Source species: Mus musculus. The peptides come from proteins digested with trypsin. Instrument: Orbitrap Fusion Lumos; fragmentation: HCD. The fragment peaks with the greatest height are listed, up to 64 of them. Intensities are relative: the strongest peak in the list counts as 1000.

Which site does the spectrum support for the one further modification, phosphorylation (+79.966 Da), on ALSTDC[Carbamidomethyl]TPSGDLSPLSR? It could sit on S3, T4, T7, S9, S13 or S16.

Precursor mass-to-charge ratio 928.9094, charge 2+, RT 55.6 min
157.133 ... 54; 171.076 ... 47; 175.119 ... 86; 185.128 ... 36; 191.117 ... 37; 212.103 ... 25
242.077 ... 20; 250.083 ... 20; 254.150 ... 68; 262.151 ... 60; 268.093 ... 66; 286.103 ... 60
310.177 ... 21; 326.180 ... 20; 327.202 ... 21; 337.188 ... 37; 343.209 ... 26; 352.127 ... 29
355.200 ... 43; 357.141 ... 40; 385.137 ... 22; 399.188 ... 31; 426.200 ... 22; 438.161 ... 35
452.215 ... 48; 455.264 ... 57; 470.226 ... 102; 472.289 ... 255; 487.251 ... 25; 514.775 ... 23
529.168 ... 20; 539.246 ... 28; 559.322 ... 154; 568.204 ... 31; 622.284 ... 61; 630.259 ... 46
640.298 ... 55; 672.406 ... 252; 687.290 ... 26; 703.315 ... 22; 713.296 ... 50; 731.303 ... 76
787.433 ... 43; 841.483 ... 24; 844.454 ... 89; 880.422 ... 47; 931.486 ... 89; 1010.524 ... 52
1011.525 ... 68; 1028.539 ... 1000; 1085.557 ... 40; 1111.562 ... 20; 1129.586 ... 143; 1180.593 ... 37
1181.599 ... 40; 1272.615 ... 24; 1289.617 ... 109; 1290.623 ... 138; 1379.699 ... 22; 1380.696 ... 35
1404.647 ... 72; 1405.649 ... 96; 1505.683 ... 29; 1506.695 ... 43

Site = S3; peptide = ALS[Phospho]TDC[Carbamidomethyl]TPSGDLSPLSR. The assignment to S3 agrees with b3+ at 352.127 and y14+ at 1505.683, while the assignment to T4 does not. y11+ at 1129.586, y12+ at 1289.617 and y13+ at 1404.647: consistent with S3, not with T7. Judged by y10+ at 1028.539, y11+ at 1129.586 and y12+ at 1289.617, the fit is to S3 and not to S9.

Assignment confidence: 98%
Assigned peaks: 157.133 a2+, 175.119 y1+, 185.128 b2+, 254.150 b3-H3PO4+, 262.151 y2+, 352.127 b3+, 355.200 b4-H3PO4+, 357.141 PSGD internal, 455.264 y4-NH3+, 470.226 b5-H3PO4+, 472.289 y4+, 514.775 y10++, 559.322 y5+, 568.204 b5+, 630.259 b6-H3PO4+, 672.406 y6+, 731.303 b7-H3PO4+, 787.433 y7+, 844.454 y8+, 931.486 y9+, 1010.524 y10-H2O+, 1028.539 y10+, 1129.586 y11+, 1289.617 y12+, 1290.623 y12+ M+1, 1404.647 y13+, 1405.649 y13+ M+1, 1505.683 y14+, 1506.695 y14+ M+1